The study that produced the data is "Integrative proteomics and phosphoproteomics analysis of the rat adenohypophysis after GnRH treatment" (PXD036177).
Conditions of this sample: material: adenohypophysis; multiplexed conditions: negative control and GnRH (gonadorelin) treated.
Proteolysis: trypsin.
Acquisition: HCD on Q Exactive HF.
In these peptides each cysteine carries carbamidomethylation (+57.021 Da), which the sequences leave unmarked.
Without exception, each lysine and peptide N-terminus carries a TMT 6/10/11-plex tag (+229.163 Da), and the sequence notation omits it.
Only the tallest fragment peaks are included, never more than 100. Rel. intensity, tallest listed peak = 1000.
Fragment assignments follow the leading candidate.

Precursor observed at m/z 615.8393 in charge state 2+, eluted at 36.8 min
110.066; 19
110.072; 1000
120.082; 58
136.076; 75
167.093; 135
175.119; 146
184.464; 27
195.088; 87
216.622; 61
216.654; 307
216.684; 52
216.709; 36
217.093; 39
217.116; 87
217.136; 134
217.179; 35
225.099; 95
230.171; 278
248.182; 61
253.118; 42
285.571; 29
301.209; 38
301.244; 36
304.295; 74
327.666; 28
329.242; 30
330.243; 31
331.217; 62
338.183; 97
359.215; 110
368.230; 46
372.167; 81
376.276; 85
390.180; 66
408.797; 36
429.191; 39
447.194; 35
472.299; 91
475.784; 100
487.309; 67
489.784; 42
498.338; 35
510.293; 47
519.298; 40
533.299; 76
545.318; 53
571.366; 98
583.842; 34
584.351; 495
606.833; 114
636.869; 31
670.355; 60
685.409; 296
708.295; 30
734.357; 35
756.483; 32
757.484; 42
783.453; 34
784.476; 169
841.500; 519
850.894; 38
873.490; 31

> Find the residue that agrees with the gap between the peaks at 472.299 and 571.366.
A gap of 99.067 fits valine (V), residue mass 99.068.

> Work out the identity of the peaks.
253.118 (y2 +SF); 390.180 (y3 +H); 447.194 (y4 +G); 359.215 (b1 +E); 472.299 (b2 +I); 571.366 (b3 +V); 685.409 (b4 +N); 784.476 (b5 +V); 841.500 (b6 +G); 489.784 (b7^2+ +H); 533.299 (b8^2+ +S); 372.167 (y3-H2O); 429.191 (y4-H2O); 331.217 (a1); 756.483 (a5); 606.833 (prec-H2O^2+); 167.093 (internal GH-CO); 195.088 (internal GH); 225.099 (internal HS); 110.072 (imm H); 120.082 (imm F); 230.171 (cleaved tag)

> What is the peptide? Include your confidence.
EIVNVGHSF
Confidence in the match: confident
Alternatives: none in contention